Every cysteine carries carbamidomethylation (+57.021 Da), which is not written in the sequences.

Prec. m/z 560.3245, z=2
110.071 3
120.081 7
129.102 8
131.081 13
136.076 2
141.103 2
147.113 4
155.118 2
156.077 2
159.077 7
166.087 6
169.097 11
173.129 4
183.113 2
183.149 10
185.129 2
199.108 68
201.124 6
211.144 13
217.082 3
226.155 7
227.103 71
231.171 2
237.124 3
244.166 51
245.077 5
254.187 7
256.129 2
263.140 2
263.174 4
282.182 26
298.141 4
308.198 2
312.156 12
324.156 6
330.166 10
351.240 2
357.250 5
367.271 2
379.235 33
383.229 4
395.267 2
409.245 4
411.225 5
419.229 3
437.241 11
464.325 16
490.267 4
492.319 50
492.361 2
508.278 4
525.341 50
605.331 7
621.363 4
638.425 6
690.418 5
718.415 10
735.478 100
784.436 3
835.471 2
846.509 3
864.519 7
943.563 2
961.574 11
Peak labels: y7 735.478; y2 244.166; y5 525.341; internal-PLPAI 492.319; internal-PLPA 379.235; internal-LPA 282.182; a2 131.081; y9 961.574; internal-PEPL 437.241; y1-H2O 129.102; y8 864.519; y2-H2O 226.155; internal-PEPLPA 605.331; b2 159.077; internal-PEP 324.156; y6 638.425; y3 357.250; internal-APE 298.141; y1 147.113; y5^2 263.174; y8-H2O 846.509; b3 256.129; internal-LPAI 395.267; internal-PLP 308.198; y9-H2O 943.563
Match: SAPEPLPAIPK (0.99)
Modifications: none | Explained intensity: 57% | Bond coverage: 8 of 10 | From protein: ATP synthase F(0) complex subunit B2, mitochondrial (asb-2, Q19126) | Species: Caenorhabditis elegans | Termini: one end was not made by the enzyme

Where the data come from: The sample is from Caenorhabditis elegans. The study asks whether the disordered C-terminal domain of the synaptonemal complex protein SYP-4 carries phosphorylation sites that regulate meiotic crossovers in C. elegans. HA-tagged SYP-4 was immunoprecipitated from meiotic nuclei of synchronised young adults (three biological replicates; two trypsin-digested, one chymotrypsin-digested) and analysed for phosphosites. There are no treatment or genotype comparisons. Conditions of this sample: strain: syp-4::ha(ie29); gfp::cosa-1(meIs8); genotype: HA-tagged SYP-4, GFP-tagged COSA-1; material: meiotic nuclei from germline; time: young adult (48 hours after L1); medium: peptone-enriched nematode growth medium with E. coli OP50; treatment: bait: anti-HA antibody (SYP-4::HA); extract: anti-HA immunoprecipitation, in-gel digestion. Proteins were digested with chymotrypsin.